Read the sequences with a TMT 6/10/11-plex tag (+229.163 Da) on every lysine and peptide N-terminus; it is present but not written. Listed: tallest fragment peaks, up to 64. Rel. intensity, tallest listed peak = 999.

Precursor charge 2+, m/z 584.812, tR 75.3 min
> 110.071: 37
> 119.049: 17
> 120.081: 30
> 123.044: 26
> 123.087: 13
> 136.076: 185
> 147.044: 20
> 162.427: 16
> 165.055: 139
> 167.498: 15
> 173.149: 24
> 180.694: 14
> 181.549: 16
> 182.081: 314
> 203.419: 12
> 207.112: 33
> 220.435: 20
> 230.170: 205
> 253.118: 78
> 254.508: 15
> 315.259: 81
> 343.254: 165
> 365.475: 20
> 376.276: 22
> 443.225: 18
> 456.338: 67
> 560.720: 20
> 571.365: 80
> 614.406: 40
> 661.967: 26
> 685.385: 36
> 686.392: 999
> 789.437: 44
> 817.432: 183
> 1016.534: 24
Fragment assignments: 182.081 [y1], 253.118 [y2], 343.254 [b1], 456.338 [b2], 571.365 [b3], 686.392 [b4], 817.432 [b5], 315.259 [a1], 789.437 [a5], 136.076 [immonium Y], 230.170 [whole tag]
Peptide call: LIDDMVAY
Match probability: 99%
PTMs: only the fixed ones
Theoretical neutral mass: 1167.6049 Da
Backbone bonds with an ion: 7 of 7
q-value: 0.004
Observed mass: 1167.609 Da
Termini: one end was not made by the enzyme
Order not shown by the fragments: none

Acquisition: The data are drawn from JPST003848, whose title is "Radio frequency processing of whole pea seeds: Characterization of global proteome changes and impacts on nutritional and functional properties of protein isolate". The origin of the sample is Lathyrus oleraceus subsp. oleraceus. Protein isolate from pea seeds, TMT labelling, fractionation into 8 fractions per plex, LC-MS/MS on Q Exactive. Sample details: material: seed protein isolate. For digestion, trypsin was used. Precursors were fragmented using HCD; instrument: Q Exactive.